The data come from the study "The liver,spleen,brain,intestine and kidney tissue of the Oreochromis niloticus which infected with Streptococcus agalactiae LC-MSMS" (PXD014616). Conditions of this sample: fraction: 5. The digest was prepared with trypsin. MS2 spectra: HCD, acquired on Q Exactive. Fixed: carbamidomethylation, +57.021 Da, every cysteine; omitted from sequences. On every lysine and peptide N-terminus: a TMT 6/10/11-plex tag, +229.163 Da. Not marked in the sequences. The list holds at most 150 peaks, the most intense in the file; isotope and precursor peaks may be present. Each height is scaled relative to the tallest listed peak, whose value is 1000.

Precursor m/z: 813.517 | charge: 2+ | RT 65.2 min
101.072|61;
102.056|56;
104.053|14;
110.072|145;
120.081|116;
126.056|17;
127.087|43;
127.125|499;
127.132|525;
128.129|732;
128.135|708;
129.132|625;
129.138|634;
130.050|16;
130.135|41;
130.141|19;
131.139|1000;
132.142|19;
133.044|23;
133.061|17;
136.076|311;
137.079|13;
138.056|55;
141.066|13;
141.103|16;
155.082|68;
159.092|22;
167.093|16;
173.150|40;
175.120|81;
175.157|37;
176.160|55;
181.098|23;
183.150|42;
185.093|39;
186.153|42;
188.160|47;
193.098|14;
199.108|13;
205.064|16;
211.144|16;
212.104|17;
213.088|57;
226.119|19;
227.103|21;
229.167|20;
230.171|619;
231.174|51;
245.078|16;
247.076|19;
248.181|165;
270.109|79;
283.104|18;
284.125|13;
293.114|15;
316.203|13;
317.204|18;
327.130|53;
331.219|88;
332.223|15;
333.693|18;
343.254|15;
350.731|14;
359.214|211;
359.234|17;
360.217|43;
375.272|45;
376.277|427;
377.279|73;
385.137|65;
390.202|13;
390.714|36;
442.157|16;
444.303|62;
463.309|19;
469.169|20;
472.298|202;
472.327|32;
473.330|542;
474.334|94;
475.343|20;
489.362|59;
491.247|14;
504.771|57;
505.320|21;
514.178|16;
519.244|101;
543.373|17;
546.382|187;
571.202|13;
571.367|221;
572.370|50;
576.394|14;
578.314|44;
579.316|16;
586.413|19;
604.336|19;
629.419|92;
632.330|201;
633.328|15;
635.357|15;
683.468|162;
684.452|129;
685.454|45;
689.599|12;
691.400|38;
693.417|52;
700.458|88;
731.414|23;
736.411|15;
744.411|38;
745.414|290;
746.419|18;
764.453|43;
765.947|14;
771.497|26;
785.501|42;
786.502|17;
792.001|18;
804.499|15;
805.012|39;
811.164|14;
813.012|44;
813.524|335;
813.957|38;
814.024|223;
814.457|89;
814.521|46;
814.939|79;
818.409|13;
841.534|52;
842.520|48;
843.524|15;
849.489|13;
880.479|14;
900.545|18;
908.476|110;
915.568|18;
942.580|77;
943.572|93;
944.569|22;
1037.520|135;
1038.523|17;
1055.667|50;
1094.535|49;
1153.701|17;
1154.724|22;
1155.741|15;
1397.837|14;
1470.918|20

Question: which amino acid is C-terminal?
Lysine, K.

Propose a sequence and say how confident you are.
EIVLTGTPLPK
Certainty: secure

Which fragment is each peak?
102.06 -> immonium E, 127.13 -> tag reporter, 127.13 -> tag reporter, 128.13 -> tag reporter, 128.14 -> tag reporter, 129.13 -> tag reporter, 129.14 -> tag reporter, 130.14 -> tag reporter, 130.14 -> tag reporter, 131.14 -> tag reporter, 132.14 -> tag reporter M+1, 230.17 -> intact tag, 231.17 -> intact tag M+1, 331.22 -> a1, 332.22 -> a1 M+1, 359.21 -> b1, 360.22 -> b1 M+1, 376.28 -> y1, 377.28 -> y1 M+1, 444.30 -> a2, 472.30 -> b2, 473.33 -> y2, 474.33 -> y2 M+1, 543.37 -> a3, 571.37 -> b3, 572.37 -> b3 M+1, 586.41 -> y3, 683.47 -> y4, 684.45 -> b4, 685.45 -> b4 M+1, 785.50 -> b5, 786.50 -> b5 M+1, 805.01 -> precursor-NH3(2+), 814.52 -> a6, 841.53 -> y6, 842.52 -> b6, 843.52 -> b6 M+1, 915.57 -> a7, 942.58 -> y7, 943.57 -> b7, 944.57 -> b7 M+1, 1055.67 -> y8, 1153.70 -> b9